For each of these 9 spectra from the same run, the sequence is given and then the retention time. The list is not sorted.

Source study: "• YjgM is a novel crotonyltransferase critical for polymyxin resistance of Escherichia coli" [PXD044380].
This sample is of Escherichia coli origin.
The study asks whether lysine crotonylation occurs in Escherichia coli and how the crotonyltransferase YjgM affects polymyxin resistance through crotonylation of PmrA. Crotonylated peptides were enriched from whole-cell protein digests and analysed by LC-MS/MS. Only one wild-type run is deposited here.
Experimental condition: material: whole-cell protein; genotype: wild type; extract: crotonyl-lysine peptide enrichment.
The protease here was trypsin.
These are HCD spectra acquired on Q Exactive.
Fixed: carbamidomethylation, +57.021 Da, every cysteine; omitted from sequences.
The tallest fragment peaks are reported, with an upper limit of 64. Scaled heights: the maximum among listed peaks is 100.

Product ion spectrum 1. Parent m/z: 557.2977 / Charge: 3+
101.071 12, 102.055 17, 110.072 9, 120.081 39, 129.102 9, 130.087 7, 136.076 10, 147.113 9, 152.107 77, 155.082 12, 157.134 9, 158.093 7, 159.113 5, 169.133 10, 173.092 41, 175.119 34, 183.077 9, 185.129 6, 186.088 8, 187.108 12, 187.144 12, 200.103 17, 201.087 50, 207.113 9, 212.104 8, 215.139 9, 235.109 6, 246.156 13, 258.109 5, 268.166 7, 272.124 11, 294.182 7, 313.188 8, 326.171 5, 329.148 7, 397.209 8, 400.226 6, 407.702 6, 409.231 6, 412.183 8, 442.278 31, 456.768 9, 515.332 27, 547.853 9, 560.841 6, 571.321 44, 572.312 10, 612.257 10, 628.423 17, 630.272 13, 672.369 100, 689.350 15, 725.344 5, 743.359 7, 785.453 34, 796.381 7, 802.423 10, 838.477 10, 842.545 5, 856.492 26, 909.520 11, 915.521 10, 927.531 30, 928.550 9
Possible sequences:
- AEAEQTLAALTEK[Crotonyl]AR, probability 0.99
Fragment ions:
672.369: y5
201.087: b2
571.321: y4
173.092: a2
785.453: y6
175.119: y1
442.278: y3
927.531: y8
856.492: y7
102.055: E immonium
630.272: b6
246.156: y2
187.144: TL-CO internal
101.071: Q immonium
909.520: y8-H2O
272.124: b3
838.477: y7-H2O
612.257: b6-H2O
157.134: LA-CO internal
183.077: b2-H2O
215.139: TL internal
397.209: EK[Crotonyl]A internal
268.166: K[Crotonyl]A internal
743.359: b7
329.148: AEQ internal
158.093: y1-NH3
796.381: b8-H2O
185.129: LA internal
725.344: b7-H2O
258.109: EQ internal
326.171: EK[Crotonyl] internal
Elution time: 35.7 minutes

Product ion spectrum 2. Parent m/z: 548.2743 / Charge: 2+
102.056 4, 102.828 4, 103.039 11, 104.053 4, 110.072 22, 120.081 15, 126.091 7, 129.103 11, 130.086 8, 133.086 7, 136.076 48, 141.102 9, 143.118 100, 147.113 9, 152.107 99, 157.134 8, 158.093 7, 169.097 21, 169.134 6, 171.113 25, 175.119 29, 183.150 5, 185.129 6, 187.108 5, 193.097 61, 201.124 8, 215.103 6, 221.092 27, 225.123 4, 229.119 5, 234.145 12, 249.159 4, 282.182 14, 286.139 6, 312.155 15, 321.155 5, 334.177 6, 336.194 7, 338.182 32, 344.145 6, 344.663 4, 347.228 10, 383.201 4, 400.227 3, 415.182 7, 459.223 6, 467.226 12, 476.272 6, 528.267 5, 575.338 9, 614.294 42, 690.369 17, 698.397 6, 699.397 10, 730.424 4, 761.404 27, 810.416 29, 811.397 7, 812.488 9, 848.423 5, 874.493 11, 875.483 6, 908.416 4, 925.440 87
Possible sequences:
- AVDK[Crotonyl]FEYR, probability 0.90
Fragment ions:
143.118: a2
925.440: y6
136.076: Y immonium
614.294: y4
338.182: y2
810.416: y5
175.119: y1
171.113: b2
312.155: DK[Crotonyl] internal
120.081: F immonium
467.226: y3
158.093: y1-NH3
286.139: b3
215.103: VD internal
459.223: DK[Crotonyl]F internal
187.108: VD-CO internal
321.155: y2-NH3
908.416: y6-NH3
102.056: E immonium
Elution time: 17.4 minutes

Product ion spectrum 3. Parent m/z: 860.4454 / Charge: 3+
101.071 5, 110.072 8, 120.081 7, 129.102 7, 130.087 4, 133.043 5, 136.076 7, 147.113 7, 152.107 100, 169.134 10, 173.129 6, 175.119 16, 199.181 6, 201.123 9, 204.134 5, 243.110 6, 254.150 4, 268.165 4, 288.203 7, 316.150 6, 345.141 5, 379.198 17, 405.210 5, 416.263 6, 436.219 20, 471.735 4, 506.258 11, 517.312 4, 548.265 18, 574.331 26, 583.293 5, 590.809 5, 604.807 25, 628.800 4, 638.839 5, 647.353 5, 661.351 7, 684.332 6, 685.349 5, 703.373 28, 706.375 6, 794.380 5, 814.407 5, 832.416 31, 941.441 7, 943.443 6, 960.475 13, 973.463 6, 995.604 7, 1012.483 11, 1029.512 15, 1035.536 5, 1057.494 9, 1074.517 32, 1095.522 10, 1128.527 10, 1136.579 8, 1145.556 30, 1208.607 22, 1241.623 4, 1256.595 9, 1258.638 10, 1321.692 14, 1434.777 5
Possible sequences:
- ISDAAQAHFAK[Crotonyl]LLANQEEGTQIR, probability 0.99
Fragment ions:
1074.517: y9
832.416: y7
1145.556: y10
703.373: y6
574.331: y5
604.807: b11++
1208.607: b11
175.119: y1
1321.692: b12
960.475: y8
1012.483: b10
1258.638: y11
1128.527: y10-NH3
1057.494: y9-NH3
201.123: b2
110.072: H immonium
120.081: F immonium
941.441: b9
288.203: y2
661.351: b12++
416.263: y3
943.443: y8-NH3
173.129: a2
316.150: b3
243.110: NQ internal
814.407: y7-H2O
345.141: SDAA internal
101.071: Q immonium
1434.777: b13
794.380: b8
517.312: y4
1241.623: y11-NH3
268.165: AK[Crotonyl] internal
471.735: y8-H2O++
Elution time: 34.0 minutes

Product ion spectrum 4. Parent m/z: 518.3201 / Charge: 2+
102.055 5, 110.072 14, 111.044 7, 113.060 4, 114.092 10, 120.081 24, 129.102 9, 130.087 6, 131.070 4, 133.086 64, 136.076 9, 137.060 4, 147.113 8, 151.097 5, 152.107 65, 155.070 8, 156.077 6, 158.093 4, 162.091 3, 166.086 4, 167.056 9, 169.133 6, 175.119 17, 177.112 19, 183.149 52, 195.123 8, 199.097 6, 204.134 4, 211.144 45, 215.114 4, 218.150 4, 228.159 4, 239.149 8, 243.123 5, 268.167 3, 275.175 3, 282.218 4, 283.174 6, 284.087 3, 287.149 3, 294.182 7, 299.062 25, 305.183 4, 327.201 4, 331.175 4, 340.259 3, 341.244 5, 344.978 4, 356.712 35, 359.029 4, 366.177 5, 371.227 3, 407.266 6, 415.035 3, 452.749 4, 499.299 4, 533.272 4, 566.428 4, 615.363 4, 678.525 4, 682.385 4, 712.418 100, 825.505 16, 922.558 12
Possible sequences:
- LPIPK[Crotonyl]LMR, probability 0.90
Fragment ions:
712.418: y5
183.149: a2
211.144: b2
356.712: y5++
175.119: y1
825.505: y6
922.558: y7
407.266: IPK[Crotonyl] internal
615.363: y4
158.093: y1-NH3
Elution time: 34.2 minutes

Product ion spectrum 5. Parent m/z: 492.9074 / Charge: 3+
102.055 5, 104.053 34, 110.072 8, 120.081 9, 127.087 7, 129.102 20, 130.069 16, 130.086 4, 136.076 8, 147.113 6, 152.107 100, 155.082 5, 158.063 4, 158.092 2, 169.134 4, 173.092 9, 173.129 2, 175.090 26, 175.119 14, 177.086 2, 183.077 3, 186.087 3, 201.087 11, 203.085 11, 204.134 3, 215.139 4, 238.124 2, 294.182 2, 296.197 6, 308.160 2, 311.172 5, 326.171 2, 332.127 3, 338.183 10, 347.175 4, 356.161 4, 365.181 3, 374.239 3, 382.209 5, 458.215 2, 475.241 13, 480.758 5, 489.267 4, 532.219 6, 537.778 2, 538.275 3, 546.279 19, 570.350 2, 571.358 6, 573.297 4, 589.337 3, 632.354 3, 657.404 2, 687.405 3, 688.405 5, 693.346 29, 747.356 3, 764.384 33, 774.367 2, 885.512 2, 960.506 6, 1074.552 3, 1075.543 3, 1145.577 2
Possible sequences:
- MAEANK[Crotonyl]AFAHYR, probability 0.99
Fragment ions:
104.053: M immonium
764.384: y6
693.346: y5
175.090: a2
546.279: y4
175.119: y1
475.241: y3
203.085: b2
201.087: AE internal
338.183: y2
120.081: F immonium
173.092: AE-CO internal
136.076: Y immonium
110.072: H immonium
960.506: y7
311.172: NK[Crotonyl] internal
102.055: E immonium
382.209: ANK[Crotonyl] internal
480.758: y7++
573.297: y9++
347.175: y5++
183.077: AE-H2O internal
747.356: y6-NH3
1074.552: y8
332.127: b3
186.087: AN internal
158.092: y1-NH3
238.124: y3++
458.215: y3-NH3
537.778: y8++
1145.577: y9
Elution time: 14.1 minutes

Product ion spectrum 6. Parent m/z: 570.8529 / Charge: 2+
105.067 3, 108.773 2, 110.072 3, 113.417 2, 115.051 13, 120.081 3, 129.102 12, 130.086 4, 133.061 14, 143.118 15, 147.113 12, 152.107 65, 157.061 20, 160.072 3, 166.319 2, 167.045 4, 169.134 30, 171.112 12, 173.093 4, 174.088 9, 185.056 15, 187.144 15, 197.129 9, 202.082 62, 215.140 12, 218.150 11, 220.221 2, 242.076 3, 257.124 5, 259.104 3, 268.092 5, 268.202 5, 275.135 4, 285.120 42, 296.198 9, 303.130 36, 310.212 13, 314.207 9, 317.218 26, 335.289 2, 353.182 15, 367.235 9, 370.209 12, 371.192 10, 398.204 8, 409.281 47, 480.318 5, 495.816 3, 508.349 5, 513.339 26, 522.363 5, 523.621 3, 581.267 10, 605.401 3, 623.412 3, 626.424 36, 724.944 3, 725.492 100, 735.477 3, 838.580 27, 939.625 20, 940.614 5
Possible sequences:
- SNTIVLK[Crotonyl]VAK, probability 0.99
Fragment ions:
725.492: y6
202.082: b2
409.281: VLK[Crotonyl] internal
285.120: b3-H2O
303.130: b3
626.424: y5
838.580: y7
513.339: y4
317.218: y3
939.625: y8
185.056: b2-NH3
187.144: TI-CO internal
143.118: VA-CO internal
310.212: LK[Crotonyl] internal
129.102: y1-H2O
171.112: VA internal
147.113: y1
215.140: TI internal
218.150: y2
314.207: TIV internal
174.088: a2
367.235: K[Crotonyl]VA internal
197.129: TI-H2O internal
296.198: K[Crotonyl]V internal
398.204: b4-H2O
268.202: K[Crotonyl]V-CO internal
480.318: LK[Crotonyl]VA internal
522.363: IVLK[Crotonyl] internal
508.349: VLK[Crotonyl]V internal
130.086: y1-NH3
275.135: a3
Elution time: 21.6 minutes

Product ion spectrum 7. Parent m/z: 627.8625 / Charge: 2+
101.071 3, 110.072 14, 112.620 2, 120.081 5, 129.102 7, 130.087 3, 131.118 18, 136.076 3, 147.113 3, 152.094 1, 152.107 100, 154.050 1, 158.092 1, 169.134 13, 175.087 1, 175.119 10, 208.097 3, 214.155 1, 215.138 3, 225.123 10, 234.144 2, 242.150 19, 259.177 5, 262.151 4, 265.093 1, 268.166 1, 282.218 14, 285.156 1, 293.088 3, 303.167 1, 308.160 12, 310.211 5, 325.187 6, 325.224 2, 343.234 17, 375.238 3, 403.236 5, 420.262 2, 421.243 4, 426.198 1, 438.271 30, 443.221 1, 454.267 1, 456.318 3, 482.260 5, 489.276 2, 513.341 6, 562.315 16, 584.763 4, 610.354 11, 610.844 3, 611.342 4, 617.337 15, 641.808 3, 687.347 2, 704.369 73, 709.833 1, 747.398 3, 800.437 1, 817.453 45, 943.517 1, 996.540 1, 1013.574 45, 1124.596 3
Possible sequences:
- IQK[Crotonyl]ISGANLSR, probability 0.99
Fragment ions:
704.369: y7
1013.574: y9
817.453: y8
438.271: b3
242.150: b2
562.315: y10-H2O++
617.337: y6
282.218: K[Crotonyl]I-CO internal
225.123: b2-NH3
175.119: y1
325.187: QK[Crotonyl] internal
310.211: K[Crotonyl]I internal
262.151: y2
421.243: b3-NH3
101.071: Q immonium
375.238: y3
1124.596: y10-NH3
489.276: y4
687.347: y7-NH3
420.262: b3-H2O
214.155: a2
996.540: y9-NH3
454.267: K[Crotonyl]ISG internal
158.092: y1-NH3
Elution time: 15.2 minutes

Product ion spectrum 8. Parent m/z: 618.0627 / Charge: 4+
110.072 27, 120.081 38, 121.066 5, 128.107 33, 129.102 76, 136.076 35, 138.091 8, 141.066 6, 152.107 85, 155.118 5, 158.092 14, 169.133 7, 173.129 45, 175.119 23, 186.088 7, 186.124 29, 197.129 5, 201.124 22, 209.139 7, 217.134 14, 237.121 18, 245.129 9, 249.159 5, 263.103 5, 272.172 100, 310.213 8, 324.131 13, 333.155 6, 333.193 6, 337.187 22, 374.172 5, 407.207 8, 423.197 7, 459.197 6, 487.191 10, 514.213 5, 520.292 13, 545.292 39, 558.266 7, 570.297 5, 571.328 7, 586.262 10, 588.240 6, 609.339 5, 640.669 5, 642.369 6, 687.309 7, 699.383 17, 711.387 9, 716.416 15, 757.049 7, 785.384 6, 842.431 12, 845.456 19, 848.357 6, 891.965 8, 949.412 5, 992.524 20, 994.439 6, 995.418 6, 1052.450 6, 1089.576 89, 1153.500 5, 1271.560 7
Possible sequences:
- VTYGEHVFDFGKPFEK[Crotonyl]LTMR, probability 0.99
Fragment ions:
1089.576: y8
173.129: a2
545.292: y8++
120.081: F immonium
136.076: Y immonium
186.124: GK internal
110.072: H immonium
175.119: y1
201.124: b2
992.524: y7
845.456: y6
699.383: y5-NH3
716.416: y5
217.134: PF-CO internal
158.092: y1-NH3
520.292: y4
324.131: GEH internal
842.431: y13++
487.191: YGEH internal
245.129: PF internal
711.387: y11++
407.207: y3
891.965: y14++
310.213: K[Crotonyl]L internal
757.049: y18+++
423.197: GEHV internal
687.309: b6
333.193: FGK internal
640.669: y15+++
374.172: PFE internal
609.339: y9++
263.103: FD internal
Elution time: 43.7 minutes

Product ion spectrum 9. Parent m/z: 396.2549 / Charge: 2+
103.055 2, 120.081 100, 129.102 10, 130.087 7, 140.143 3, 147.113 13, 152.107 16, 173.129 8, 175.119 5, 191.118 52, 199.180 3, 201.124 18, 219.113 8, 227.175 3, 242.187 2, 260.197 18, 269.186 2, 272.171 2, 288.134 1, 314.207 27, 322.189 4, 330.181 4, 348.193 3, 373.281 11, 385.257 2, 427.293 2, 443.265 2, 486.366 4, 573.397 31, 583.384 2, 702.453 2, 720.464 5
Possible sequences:
- AFSILLK, probability 0.99
Fragment ions:
120.081: F immonium
191.118: a2
573.397: y5
314.207: SIL internal
260.197: y2
201.124: SI internal
147.113: y1
373.281: y3
129.102: y1-H2O
173.129: SI-CO internal
219.113: b2
130.087: y1-NH3
720.464: y6
486.366: y4
330.181: FSI-H2O internal
227.175: IL internal
199.180: IL-CO internal
348.193: FSI internal
242.187: y2-H2O
427.293: SILL internal
702.453: y6-H2O
288.134: b3-H2O
Elution time: 24.3 minutes